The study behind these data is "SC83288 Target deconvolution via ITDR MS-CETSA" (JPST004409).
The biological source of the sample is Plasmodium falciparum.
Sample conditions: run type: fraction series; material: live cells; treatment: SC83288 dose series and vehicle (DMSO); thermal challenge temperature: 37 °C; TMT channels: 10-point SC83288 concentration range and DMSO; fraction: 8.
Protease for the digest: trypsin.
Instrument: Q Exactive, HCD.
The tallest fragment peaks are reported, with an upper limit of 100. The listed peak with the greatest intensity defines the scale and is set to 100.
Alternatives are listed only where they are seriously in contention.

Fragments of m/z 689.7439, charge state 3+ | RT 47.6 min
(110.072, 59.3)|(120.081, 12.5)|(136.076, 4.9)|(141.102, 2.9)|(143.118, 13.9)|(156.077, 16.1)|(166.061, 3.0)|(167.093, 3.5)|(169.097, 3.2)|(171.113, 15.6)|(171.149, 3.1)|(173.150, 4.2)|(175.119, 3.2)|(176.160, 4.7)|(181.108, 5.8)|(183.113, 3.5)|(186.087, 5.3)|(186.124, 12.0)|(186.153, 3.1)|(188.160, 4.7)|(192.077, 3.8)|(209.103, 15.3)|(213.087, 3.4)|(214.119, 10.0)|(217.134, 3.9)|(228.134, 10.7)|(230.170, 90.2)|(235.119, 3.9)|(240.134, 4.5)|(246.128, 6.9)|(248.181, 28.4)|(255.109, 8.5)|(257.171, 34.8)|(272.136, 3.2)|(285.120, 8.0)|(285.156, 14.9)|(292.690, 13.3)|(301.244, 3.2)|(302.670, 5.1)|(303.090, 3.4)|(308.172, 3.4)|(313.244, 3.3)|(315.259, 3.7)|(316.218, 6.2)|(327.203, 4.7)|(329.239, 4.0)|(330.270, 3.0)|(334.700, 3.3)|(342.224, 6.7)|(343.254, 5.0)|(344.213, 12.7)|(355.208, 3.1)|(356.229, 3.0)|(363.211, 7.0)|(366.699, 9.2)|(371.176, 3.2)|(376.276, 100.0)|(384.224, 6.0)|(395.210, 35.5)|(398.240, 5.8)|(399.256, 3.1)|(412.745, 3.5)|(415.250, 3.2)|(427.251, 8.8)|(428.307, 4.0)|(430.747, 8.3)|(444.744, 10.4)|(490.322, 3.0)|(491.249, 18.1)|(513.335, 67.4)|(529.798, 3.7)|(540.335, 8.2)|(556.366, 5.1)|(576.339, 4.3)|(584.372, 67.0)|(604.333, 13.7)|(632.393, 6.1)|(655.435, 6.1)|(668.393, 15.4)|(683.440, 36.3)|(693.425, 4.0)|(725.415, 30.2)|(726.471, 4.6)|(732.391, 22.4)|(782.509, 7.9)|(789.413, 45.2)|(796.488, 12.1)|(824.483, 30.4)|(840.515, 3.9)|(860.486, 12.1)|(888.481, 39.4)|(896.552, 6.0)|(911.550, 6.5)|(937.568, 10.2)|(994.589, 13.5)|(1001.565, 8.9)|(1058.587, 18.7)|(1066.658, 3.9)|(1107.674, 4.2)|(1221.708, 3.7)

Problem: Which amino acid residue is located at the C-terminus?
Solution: K, that is, lysine.

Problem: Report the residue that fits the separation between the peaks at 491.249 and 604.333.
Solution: Spacing 113.084 -> leucine or isoleucine (L/I), residue mass 113.084.

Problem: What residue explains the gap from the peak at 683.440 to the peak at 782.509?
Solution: The gap amounts to 99.069; the matching residue is valine (V) at residue mass 99.068.

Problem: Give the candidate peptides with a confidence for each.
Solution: (+229.16)-NM(+15.99)LQGVIGLNVVAHK(+229.16), probability 0.99

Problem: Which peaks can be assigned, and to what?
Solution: y1 at 376.276, tag ion at 230.170, y2 at 513.335, y3 at 584.372, imm(H) at 110.072, b5 at 789.413, b6 at 888.481, y4 at 683.440, y2 2+ at 257.171, b6-CH4SO at 824.483, b5-CH4SO at 725.415, b4 at 732.391, b8 at 1058.587, b2 at 491.249, internal IG at 171.113, b4-CH4SO at 668.393, internal AH at 209.103, internal QGV at 285.156, internal IG-CO at 143.118, b3 at 604.333, b8-CH4SO at 994.589, y3 2+ at 292.690, b1 at 344.213, a6 at 860.486, internal NV-CO at 186.124, internal LN at 228.134, b7-CH4SO at 937.568, internal NV at 214.119, b7 at 1001.565, b2-CH4SO at 427.251, b3-CH4SO at 540.335, y5 at 782.509, y4 2+ at 342.224, a1 at 316.218, internal GLNV at 384.224, y6 at 896.552, internal LQGV at 398.240, internal AH-CO at 181.108, internal QG at 186.087, internal LNV at 327.203, a3 at 576.339, b9-CH4SO at 1107.674, y8 at 1066.658, b10-CH4SO at 1221.708, internal VAH at 308.172

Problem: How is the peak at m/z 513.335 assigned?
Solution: The peak at m/z 513.335 comes from y2, that is, the last 2 residues (HK), charge 1+.